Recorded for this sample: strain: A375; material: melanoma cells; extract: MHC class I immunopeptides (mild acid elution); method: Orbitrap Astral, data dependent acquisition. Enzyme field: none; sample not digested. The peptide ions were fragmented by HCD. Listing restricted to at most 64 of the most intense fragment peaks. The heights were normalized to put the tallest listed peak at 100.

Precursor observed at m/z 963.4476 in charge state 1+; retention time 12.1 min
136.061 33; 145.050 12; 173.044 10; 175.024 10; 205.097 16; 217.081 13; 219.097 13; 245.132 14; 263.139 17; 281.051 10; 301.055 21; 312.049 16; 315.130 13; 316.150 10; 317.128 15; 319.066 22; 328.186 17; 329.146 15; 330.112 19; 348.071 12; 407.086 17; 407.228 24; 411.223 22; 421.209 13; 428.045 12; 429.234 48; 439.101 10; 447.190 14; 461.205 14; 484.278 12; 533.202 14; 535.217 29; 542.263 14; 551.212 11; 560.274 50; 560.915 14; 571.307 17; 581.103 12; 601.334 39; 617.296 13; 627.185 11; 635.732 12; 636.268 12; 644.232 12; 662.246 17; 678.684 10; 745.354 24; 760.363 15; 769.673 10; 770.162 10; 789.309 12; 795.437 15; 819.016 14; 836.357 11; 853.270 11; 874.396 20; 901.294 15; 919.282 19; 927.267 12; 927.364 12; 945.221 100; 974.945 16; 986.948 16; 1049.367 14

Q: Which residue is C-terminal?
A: A (alanine).

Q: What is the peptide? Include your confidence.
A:
1. IVDTMGQEA - 0.99

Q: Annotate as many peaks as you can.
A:
ion	m/z
y2	219.097
int. GQE	315.130
int. VDT	316.150
int. MGQ	317.128
b3	328.186
y3-H2O	329.146
b4-H2O	411.223
b4	429.234
int. VDTM	447.190
y5	535.217
b5-H2O	542.263
b5	560.274
b6	617.296
y6	636.268
b7	745.354
b8	874.396

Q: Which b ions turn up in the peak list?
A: b3, b4, b5, b6, b7 and b8.

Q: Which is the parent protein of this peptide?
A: Retinoid-inducible serine carboxypeptidase (SCPEP1, Q9HB40), residues 373 to 381.